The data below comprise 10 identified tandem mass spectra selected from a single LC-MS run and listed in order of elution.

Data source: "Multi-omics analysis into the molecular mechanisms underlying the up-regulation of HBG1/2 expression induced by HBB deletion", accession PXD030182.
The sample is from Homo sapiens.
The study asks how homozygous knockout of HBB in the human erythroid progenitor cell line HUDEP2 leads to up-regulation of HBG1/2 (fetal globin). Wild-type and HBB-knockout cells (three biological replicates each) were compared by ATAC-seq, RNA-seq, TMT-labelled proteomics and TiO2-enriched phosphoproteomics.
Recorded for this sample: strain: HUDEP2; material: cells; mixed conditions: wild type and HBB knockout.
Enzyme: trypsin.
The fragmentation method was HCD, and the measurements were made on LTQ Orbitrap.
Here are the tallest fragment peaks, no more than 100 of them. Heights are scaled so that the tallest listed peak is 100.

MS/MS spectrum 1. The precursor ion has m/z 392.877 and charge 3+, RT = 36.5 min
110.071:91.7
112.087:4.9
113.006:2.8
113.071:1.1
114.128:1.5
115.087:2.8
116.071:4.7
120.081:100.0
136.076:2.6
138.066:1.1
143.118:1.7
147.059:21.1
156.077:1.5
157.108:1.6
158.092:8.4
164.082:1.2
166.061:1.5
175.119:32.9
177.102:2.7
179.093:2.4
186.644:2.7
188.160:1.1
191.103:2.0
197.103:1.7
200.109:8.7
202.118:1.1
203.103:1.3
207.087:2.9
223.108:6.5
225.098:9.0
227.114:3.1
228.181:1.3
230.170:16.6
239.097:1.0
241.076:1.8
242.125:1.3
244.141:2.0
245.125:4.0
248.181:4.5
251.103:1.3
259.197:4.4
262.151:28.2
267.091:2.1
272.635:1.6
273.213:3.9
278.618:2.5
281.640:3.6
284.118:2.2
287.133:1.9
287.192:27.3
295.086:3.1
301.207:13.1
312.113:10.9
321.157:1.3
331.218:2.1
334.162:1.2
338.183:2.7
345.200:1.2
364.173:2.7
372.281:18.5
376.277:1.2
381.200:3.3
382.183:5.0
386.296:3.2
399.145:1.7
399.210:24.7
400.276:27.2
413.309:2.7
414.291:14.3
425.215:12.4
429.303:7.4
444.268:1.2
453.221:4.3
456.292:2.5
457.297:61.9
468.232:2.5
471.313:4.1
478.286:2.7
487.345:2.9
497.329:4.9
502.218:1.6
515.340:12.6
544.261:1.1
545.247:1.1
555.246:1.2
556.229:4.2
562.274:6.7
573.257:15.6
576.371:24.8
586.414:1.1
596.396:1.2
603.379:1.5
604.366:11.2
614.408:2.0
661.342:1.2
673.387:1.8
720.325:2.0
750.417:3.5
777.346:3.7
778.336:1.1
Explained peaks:
| m/z | ion |
|---|---|
| 110.071 | imm. H |
| 112.087 | imm. R-NH3 |
| 120.081 | imm. F |
| 157.108 | y1-H2O |
| 158.092 | y1-NH3 |
| 175.119 | y1 |
| 191.103 | y3-H2O(2+) |
| 197.103 | internal HS-CO |
| 200.109 | y3(2+) |
| 207.087 | internal HS-H2O |
| 225.098 | internal HS |
| 230.170 | whole tag |
| 244.141 | y2-H2O |
| 245.125 | y2-NH3 |
| 259.197 | a1 |
| 262.151 | y2 |
| 278.618 | y4-NH3(2+) |
| 284.118 | internal C[+71.0371]H-CO |
| 287.133 | y4(2+) |
| 287.192 | b1 |
| 312.113 | internal C[+71.0371]H |
| 372.281 | a2 |
| 381.200 | y3-H2O |
| 382.183 | y3-NH3 |
| 399.145 | internal C[+71.0371]HS |
| 399.210 | y3 |
| 400.276 | b2 |
| 429.303 | a3 |
| 457.297 | b3 |
| 555.246 | y4-H2O |
| 556.229 | y4-NH3 |
| 573.257 | y4 |
| 576.371 | a4 |
| 604.366 | b4 |
| 720.325 | y5 |
| 777.346 | y6 |
ID: [+229.1629]-GLGFC[+71.0371]HSR [fairly confident]
Taxon: Homo sapiens
Measured neutral mass: 1175.609 Da

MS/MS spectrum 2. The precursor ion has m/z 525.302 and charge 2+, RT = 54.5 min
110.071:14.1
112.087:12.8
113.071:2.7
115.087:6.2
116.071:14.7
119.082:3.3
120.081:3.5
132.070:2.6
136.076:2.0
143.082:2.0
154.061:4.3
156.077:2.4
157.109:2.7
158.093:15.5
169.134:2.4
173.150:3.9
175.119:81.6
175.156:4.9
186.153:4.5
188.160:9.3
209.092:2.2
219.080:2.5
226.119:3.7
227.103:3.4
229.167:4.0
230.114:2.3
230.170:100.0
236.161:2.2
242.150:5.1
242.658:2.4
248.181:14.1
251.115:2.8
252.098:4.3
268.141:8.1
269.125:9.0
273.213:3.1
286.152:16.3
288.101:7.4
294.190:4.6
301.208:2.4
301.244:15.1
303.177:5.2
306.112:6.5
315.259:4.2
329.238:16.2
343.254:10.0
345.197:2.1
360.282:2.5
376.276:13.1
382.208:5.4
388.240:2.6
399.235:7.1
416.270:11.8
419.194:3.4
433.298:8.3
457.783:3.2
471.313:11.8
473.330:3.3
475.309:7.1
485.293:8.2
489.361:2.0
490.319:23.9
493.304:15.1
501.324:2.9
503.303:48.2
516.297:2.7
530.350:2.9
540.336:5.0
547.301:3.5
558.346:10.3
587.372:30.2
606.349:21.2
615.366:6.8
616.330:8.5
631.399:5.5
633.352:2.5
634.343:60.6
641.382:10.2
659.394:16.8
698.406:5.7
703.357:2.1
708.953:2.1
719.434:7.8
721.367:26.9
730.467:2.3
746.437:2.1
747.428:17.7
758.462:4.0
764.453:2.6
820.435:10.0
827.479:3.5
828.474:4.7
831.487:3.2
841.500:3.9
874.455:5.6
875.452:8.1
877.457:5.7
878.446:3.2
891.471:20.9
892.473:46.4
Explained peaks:
| m/z | ion |
|---|---|
| 112.087 | imm. R-NH3 |
| 157.109 | y1-H2O |
| 158.093 | y1-NH3 |
| 175.119 | y1 |
| 230.170 | whole tag |
| 286.152 | y2-NH3 |
| 288.101 | internal SSM-H2O |
| 301.244 | a1 |
| 303.177 | y2 |
| 306.112 | internal SSM |
| 329.238 | b1 |
| 399.235 | y3-NH3 |
| 416.270 | b2 |
| 419.194 | internal SSML |
| 475.309 | a3 |
| 485.293 | b3-H2O |
| 503.303 | b3 |
| 516.297 | precursor-H2O(2+) |
| 547.301 | y4 |
| 606.349 | a4 |
| 616.330 | b4-H2O |
| 634.343 | b4 |
| 703.357 | y6-H2O |
| 719.434 | a5 |
| 721.367 | y6 |
| 747.428 | b5 |
ID: (+229.16)-VSSMLQR [confident]
Taxon: Homo sapiens
Measured neutral mass: 1048.589 Da

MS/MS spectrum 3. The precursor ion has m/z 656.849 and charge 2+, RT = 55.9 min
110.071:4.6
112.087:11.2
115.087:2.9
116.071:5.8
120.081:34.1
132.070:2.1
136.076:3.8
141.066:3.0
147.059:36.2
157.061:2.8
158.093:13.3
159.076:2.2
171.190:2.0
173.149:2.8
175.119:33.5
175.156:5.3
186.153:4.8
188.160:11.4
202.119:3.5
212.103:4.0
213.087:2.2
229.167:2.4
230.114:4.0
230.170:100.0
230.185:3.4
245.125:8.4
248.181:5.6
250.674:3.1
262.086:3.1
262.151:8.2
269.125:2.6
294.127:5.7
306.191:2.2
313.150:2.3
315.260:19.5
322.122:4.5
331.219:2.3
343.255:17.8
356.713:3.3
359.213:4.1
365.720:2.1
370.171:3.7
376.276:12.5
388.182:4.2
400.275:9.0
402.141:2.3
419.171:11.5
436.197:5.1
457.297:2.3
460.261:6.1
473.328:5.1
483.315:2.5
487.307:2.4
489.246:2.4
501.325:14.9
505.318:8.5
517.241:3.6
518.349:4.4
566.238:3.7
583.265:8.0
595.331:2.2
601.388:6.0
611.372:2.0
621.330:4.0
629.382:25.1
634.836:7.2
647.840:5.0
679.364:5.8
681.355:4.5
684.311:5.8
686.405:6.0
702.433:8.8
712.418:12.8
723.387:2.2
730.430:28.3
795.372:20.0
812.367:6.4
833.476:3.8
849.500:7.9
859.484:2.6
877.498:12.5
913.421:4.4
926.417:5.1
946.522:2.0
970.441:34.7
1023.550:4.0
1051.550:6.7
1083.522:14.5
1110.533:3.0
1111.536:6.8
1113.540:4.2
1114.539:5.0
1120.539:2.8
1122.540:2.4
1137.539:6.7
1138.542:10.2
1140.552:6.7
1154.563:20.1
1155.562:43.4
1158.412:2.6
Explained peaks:
| m/z | ion |
|---|---|
| 112.087 | imm. R-NH3 |
| 120.081 | imm. F |
| 158.093 | y1-NH3 |
| 175.119 | y1 |
| 230.170 | whole tag |
| 245.125 | y2-NH3 |
| 262.151 | y2 |
| 315.260 | a1 |
| 343.255 | b1 |
| 388.182 | internal GTQT |
| 400.275 | b2 |
| 419.171 | y3-NH3 |
| 436.197 | y3 |
| 473.328 | a3 |
| 483.315 | b3-H2O |
| 501.325 | b3 |
| 566.238 | y4-NH3 |
| 583.265 | y4 |
| 601.388 | a4 |
| 611.372 | b4-H2O |
| 629.382 | b4 |
| 647.840 | precursor-H2O(2+) |
| 684.311 | y5 |
| 702.433 | a5 |
| 712.418 | b5-H2O |
| 730.430 | b5 |
| 812.367 | y6 |
| 849.500 | a6 |
| 859.484 | b6-H2O |
| 877.498 | b6 |
| 913.421 | y7 |
| 970.441 | y8 |
| 1023.550 | a7 |
| 1051.550 | b7 |
ID: [+229.1629]-LGTQTFC[+71.0371]SR [fairly confident]
Taxon: Homo sapiens
Measured neutral mass: 1311.683 Da

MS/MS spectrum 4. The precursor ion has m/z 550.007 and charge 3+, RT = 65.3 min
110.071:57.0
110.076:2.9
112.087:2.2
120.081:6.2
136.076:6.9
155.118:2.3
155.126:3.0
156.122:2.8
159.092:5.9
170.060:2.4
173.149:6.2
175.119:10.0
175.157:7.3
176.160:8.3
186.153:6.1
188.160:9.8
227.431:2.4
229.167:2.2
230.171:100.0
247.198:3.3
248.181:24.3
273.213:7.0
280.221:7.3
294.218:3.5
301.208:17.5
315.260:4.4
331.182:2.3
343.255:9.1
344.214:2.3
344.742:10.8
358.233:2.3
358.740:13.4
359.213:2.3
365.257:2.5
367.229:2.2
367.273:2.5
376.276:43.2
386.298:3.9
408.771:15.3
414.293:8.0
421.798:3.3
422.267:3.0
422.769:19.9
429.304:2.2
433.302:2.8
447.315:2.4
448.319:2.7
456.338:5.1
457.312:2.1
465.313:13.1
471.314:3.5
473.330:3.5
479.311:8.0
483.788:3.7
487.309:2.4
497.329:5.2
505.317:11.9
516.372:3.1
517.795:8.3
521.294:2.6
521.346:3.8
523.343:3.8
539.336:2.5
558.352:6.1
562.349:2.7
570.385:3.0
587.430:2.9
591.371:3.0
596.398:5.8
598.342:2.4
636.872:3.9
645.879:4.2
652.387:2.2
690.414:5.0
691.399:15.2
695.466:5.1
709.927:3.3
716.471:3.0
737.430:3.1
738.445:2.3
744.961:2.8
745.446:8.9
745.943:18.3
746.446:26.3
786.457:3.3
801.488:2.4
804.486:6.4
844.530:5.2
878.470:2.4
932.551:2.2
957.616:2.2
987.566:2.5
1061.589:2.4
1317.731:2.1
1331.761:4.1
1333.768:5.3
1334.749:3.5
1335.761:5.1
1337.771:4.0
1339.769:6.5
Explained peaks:
| m/z | ion |
|---|---|
| 159.092 | imm. W |
| 230.171 | whole tag |
| 294.218 | b1(2+) |
| 358.740 | b2(2+) |
| 376.276 | y1 |
| 422.769 | b3(2+) |
| 479.311 | b4(2+) |
| 487.309 | y2-H2O |
| 505.317 | y2 |
| 587.430 | b1 |
| 636.872 | b6(2+) |
| 691.399 | y3 |
| 716.471 | b2 |
| 804.486 | y4 |
| 844.530 | b3 |
| 957.616 | b4 |
| 1061.589 | y6 |
ID: (+229.16)-K(+229.16)EQLWEK(+229.16) [confident]
Taxon: Homo sapiens
Measured neutral mass: 1646.999 Da

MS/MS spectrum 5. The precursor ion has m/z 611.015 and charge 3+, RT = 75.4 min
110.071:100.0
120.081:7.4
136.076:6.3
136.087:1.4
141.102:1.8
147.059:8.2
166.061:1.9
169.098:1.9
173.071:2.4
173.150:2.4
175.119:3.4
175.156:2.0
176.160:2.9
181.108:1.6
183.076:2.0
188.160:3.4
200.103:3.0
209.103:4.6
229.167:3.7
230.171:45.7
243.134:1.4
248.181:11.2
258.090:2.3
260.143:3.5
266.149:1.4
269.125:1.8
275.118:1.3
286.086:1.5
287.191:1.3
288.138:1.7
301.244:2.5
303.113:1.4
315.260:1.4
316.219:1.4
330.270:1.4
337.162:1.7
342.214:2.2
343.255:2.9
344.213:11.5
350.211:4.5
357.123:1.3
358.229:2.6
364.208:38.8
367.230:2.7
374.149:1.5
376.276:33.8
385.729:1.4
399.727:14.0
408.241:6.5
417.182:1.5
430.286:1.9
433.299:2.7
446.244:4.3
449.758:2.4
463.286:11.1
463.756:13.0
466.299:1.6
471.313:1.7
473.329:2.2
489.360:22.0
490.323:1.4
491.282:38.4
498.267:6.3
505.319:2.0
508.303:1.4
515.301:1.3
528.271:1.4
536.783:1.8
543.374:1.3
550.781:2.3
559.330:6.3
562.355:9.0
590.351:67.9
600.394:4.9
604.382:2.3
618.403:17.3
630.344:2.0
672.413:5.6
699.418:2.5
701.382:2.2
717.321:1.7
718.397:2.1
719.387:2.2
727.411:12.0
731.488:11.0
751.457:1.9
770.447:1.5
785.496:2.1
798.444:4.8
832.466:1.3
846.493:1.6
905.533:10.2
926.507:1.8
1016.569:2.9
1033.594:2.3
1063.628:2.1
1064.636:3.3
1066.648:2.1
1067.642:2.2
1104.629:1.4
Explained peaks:
| m/z | ion |
|---|---|
| 110.071 | imm. H |
| 120.081 | imm. F |
| 181.108 | internal HA-CO |
| 200.103 | internal AQ |
| 209.103 | internal HA |
| 230.171 | whole tag |
| 243.134 | internal LE |
| 260.143 | internal C[+71.0371]L-CO |
| 275.118 | internal QC[+71.0371]-CO |
| 288.138 | internal C[+71.0371]L |
| 303.113 | internal QC[+71.0371] |
| 316.219 | a1 |
| 337.162 | internal HAQ |
| 344.213 | b1 |
| 364.208 | b4(2+) |
| 374.149 | internal AQC[+71.0371] |
| 376.276 | y1 |
| 399.727 | b5(2+) |
| 417.182 | internal C[+71.0371]LE |
| 463.286 | a2 |
| 463.756 | b6(2+) |
| 489.360 | y2 |
| 491.282 | b2 |
| 550.781 | b7(2+) |
| 562.355 | a3 |
| 590.351 | b3 |
| 600.394 | y3-H2O |
| 618.403 | y3 |
| 699.418 | a4 |
| 719.387 | b10-H2O(2+) |
| 727.411 | b4 |
| 731.488 | y4 |
| 770.447 | a5 |
| 798.444 | b5 |
| 905.533 | y5 |
| 926.507 | b6 |
| 1016.569 | y6-NH3 |
| 1033.594 | y6 |
| 1104.629 | y7 |
ID: [+229.1629]-NFVHAQC[+71.0371]LELK[+229.1629] [fairly confident]
Taxon: Homo sapiens
Measured neutral mass: 1830.023 Da

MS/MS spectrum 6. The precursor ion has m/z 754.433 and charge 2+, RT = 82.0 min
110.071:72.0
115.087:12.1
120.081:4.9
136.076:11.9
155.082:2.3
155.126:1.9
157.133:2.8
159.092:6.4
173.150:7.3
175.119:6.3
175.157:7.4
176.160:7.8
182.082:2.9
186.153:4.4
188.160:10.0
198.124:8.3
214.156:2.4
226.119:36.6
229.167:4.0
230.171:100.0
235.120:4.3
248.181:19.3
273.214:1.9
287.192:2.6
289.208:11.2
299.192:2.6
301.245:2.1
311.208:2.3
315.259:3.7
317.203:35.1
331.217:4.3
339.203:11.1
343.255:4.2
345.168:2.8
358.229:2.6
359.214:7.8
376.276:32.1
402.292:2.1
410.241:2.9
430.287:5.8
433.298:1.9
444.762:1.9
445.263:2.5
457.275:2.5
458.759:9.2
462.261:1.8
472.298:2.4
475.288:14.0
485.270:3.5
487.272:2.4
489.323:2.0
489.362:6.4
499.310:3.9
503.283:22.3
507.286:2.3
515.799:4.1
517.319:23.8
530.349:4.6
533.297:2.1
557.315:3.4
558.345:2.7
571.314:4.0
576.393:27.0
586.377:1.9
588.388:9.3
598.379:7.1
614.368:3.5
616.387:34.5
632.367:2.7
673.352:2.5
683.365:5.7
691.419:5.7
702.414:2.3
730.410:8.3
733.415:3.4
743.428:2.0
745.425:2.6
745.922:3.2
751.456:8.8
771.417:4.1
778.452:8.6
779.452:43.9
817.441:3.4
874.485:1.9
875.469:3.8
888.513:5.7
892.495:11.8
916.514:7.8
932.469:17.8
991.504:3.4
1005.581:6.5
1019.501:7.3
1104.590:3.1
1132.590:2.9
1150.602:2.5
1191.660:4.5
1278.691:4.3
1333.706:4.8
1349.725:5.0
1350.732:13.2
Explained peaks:
| m/z | ion |
|---|---|
| 159.092 | imm. W |
| 230.171 | whole tag |
| 289.208 | a1 |
| 317.203 | b1 |
| 376.276 | y1 |
| 475.288 | a2 |
| 485.270 | b2-H2O |
| 489.362 | y2 |
| 503.283 | b2 |
| 576.393 | y3 |
| 691.419 | y4 |
| 702.414 | a4 |
| 730.410 | b4 |
| 745.425 | precursor-H2O(2+) |
| 745.922 | precursor-NH3(2+) |
| 778.452 | y5 |
| 817.441 | b5 |
| 874.485 | y6-H2O |
| 875.469 | y6-NH3 |
| 892.495 | y6 |
| 932.469 | b6 |
| 991.504 | a7 |
| 1005.581 | y7 |
| 1019.501 | b7 |
| 1104.590 | a8 |
| 1132.590 | b8 |
| 1191.660 | y8 |
ID: (+229.16)-SWLNSDSLK(+229.16) [confident]
Taxon: Homo sapiens
Measured neutral mass: 1506.851 Da

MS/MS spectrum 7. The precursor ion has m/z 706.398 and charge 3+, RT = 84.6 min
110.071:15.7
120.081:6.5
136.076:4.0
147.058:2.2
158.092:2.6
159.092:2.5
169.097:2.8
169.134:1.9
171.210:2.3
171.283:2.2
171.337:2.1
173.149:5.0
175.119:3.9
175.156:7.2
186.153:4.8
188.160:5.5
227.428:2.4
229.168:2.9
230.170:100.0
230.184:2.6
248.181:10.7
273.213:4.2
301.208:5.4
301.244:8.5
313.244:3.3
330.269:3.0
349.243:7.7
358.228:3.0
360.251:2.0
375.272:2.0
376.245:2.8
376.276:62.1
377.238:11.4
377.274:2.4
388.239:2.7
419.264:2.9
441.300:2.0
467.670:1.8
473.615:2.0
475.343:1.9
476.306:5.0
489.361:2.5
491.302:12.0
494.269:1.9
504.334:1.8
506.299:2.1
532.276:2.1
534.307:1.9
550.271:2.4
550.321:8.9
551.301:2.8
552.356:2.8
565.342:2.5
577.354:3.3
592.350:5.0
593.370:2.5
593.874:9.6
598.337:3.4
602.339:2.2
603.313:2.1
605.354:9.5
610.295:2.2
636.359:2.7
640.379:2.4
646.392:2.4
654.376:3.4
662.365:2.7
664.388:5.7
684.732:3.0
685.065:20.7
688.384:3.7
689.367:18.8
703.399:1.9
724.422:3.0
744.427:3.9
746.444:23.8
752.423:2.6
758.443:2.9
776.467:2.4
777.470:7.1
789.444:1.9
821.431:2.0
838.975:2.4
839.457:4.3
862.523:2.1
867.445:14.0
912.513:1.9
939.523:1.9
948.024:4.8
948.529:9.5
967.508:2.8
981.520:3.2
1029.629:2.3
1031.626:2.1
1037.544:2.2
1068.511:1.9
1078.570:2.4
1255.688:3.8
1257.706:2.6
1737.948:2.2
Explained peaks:
| m/z | ion |
|---|---|
| 120.081 | imm. F |
| 230.170 | whole tag |
| 349.243 | a1 |
| 376.276 | y1 |
| 377.238 | b1 |
| 476.306 | b2 |
| 550.321 | y2 |
| 552.356 | y5(2+) |
| 577.354 | a3 |
| 605.354 | b3 |
| 685.065 | precursor-CH4SO(3+) |
| 724.422 | a4 |
| 746.444 | y4 |
| 752.423 | b4 |
| 789.444 | y9-CH4SO(2+) |
| 821.431 | y9(2+) |
| 867.445 | b5 |
ID: [+229.1629]-FVEFDM[+15.9949]K[+229.1629]PVC[+71.0371]K[+229.1629] [fairly confident]
Measured neutral mass: 2116.172 Da

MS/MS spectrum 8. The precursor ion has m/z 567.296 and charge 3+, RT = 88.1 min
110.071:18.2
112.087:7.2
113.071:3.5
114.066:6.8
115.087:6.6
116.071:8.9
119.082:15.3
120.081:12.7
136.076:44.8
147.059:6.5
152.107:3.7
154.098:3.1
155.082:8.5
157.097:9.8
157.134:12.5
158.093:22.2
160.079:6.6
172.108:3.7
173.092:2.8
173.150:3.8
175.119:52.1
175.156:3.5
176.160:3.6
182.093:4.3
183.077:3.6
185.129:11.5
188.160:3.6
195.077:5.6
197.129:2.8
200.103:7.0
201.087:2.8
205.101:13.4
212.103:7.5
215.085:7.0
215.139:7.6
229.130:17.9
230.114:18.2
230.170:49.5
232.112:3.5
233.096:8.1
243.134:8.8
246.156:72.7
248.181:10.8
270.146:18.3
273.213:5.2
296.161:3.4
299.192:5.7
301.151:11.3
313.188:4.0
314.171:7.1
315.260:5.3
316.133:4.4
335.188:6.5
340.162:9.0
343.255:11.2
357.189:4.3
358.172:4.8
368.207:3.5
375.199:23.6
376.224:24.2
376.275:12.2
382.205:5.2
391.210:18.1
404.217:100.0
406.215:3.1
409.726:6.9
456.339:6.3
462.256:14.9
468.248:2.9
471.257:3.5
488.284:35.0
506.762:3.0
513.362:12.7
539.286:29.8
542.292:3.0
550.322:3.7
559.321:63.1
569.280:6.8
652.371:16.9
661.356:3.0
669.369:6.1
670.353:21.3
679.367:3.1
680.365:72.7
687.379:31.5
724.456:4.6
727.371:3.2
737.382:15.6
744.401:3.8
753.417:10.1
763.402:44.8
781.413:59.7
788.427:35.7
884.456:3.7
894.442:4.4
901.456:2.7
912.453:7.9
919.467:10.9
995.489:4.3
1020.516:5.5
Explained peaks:
| m/z | ion |
|---|---|
| 112.087 | imm. R-NH3 |
| 136.076 | imm. Y |
| 157.134 | internal AL-CO |
| 158.093 | y1-NH3 |
| 172.108 | internal QA-CO |
| 173.092 | internal EA-CO |
| 175.119 | y1 |
| 183.077 | internal EA-H2O |
| 185.129 | internal AL |
| 197.129 | internal LT-H2O |
| 200.103 | internal QA |
| 201.087 | internal EA |
| 205.101 | internal TM-CO |
| 212.103 | internal TQ-H2O |
| 215.085 | internal TM-H2O |
| 215.139 | internal LT |
| 229.130 | y2-NH3 |
| 230.114 | internal TQ |
| 230.170 | whole tag |
| 233.096 | internal TM |
| 243.134 | internal LE |
| 246.156 | y2 |
| 296.161 | internal ALE-H2O |
| 301.151 | internal TQA |
| 313.188 | internal QAL |
| 314.171 | internal ALE |
| 335.188 | y6-H2O(2+) |
| 357.189 | y3-H2O |
| 358.172 | y3-NH3 |
| 375.199 | y3 |
| 376.224 | a1 |
| 404.217 | b1 |
| 471.257 | y4-NH3 |
| 488.284 | y4 |
| 539.286 | a2 |
| 542.292 | y5-NH3 |
| 559.321 | y5 |
| 652.371 | a3 |
| 669.369 | y6-H2O |
| 670.353 | y6-NH3 |
| 680.365 | b3 |
| 687.379 | y6 |
| 753.417 | a4 |
| 763.402 | b4-H2O |
| 781.413 | b4 |
| 788.427 | y7 |
| 884.456 | a5 |
| 894.442 | b5-H2O |
| 901.456 | y8-H2O |
| 912.453 | b5 |
| 919.467 | y8 |
| 995.489 | b6-H2O |
| 1020.516 | y9 |
ID: [+229.1629]-C[+71.0371]YLTMTQALEAR [fairly confident]
Taxon: Homo sapiens
Measured neutral mass: 1698.866 Da

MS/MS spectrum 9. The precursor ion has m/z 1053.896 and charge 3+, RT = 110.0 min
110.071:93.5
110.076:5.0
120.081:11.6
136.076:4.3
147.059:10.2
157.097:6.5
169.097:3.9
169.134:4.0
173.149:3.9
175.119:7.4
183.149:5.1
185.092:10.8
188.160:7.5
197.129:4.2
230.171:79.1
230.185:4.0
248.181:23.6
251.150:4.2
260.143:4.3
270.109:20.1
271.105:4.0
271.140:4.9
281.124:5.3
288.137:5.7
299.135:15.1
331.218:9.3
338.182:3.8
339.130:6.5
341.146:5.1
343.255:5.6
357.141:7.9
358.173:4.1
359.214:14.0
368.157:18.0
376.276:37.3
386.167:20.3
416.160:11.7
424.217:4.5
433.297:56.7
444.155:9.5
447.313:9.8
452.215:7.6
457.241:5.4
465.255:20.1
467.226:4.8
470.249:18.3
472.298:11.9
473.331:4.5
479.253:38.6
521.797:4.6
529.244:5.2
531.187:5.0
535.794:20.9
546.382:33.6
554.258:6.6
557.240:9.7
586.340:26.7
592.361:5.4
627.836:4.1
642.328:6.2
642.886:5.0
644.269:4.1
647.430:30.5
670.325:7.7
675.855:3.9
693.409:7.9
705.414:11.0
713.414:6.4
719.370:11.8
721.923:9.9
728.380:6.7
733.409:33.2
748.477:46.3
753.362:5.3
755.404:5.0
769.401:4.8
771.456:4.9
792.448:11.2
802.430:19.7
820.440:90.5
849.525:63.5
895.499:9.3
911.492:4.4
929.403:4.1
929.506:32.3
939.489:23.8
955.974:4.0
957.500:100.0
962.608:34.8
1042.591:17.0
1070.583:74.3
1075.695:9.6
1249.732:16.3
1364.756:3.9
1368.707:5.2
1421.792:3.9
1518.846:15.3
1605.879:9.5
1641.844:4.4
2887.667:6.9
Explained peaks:
| m/z | ion |
|---|---|
| 110.071 | imm. H |
| 120.081 | imm. F |
| 157.097 | internal PS-CO |
| 185.092 | internal PS |
| 230.171 | whole tag |
| 251.150 | internal HL |
| 260.143 | internal C[+71.0371]L-CO |
| 270.109 | internal PGD |
| 281.124 | internal PSN-H2O |
| 288.137 | internal C[+71.0371]L |
| 299.135 | internal PSN |
| 331.218 | a1 |
| 338.182 | internal SHL |
| 357.141 | internal SPGD |
| 359.214 | b1 |
| 376.276 | y1 |
| 386.167 | internal PSNS |
| 433.297 | y2 |
| 444.155 | internal PGDC[+71.0371] |
| 470.249 | b6-H2O(2+) |
| 472.298 | b2 |
| 479.253 | b6(2+) |
| 535.794 | b7(2+) |
| 546.382 | y3 |
| 557.240 | internal PGDC[+71.0371]L |
| 586.340 | b3 |
| 627.836 | b9(2+) |
| 647.430 | y4 |
| 670.325 | internal PGDC[+71.0371]LL |
| 675.855 | b10-H2O(2+) |
| 705.414 | a4 |
| 719.370 | b11-H2O(2+) |
| 728.380 | b11(2+) |
| 733.409 | b4 |
| 748.477 | y5 |
| 769.401 | b12-NH3(2+) |
| 792.448 | a5 |
| 802.430 | b5-H2O |
| 820.440 | b5 |
| 849.525 | y6 |
| 929.506 | a6 |
| 939.489 | b6-H2O |
| 955.974 | b16(2+) |
| 957.500 | b6 |
| 962.608 | y7 |
| 1042.591 | a7 |
| 1070.583 | b7 |
| 1075.695 | y8 |
| 1249.732 | y9 |
| 1364.756 | y10 |
| 1368.707 | b10 |
| 1421.792 | y11 |
| 1518.846 | y12 |
| 1605.879 | y13 |
| 1641.844 | b13 |
ID: [+229.1629]-ELNFSHLPSNSVSPGDC[+71.0371]LLTTTLGK[+229.1629] [fairly confident]
Taxon: Homo sapiens
Measured neutral mass: 3158.666 Da

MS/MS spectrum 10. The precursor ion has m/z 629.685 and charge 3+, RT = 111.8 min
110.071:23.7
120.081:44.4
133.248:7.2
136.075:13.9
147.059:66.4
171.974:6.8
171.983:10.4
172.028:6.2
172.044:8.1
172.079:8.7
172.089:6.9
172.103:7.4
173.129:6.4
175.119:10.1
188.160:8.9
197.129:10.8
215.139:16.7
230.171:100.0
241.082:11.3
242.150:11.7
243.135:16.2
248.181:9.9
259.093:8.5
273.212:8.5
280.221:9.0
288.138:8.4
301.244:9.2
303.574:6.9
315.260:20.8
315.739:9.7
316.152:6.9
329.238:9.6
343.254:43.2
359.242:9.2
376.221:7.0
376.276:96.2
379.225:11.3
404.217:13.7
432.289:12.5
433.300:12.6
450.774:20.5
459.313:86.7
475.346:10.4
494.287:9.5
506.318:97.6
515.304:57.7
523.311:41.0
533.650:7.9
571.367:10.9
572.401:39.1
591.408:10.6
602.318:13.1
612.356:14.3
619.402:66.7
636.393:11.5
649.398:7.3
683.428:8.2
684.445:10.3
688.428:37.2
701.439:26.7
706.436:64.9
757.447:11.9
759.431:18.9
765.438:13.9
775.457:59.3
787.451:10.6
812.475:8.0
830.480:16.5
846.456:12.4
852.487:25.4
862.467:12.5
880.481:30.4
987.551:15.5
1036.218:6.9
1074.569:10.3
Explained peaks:
| m/z | ion |
|---|---|
| 136.075 | imm. Y |
| 230.171 | whole tag |
| 315.260 | a1 |
| 343.254 | b1 |
| 376.276 | y1 |
| 459.313 | y2-CH4SO |
| 506.318 | b2 |
| 523.311 | y2 |
| 572.401 | y3-CH4SO |
| 591.408 | a3 |
| 619.402 | b3 |
| 636.393 | y3 |
| 688.428 | b4-H2O |
| 701.439 | y4-CH4SO |
| 706.436 | b4 |
| 765.438 | y4 |
| 830.480 | y5-CH4SO |
| 852.487 | a5 |
| 862.467 | b5-H2O |
| 880.481 | b5 |
ID: [+229.1629]-IYLSC[+71.0371]LEELM[+15.9949]K[+229.1629] [fairly confident]
Taxon: Homo sapiens
Measured neutral mass: 1886.033 Da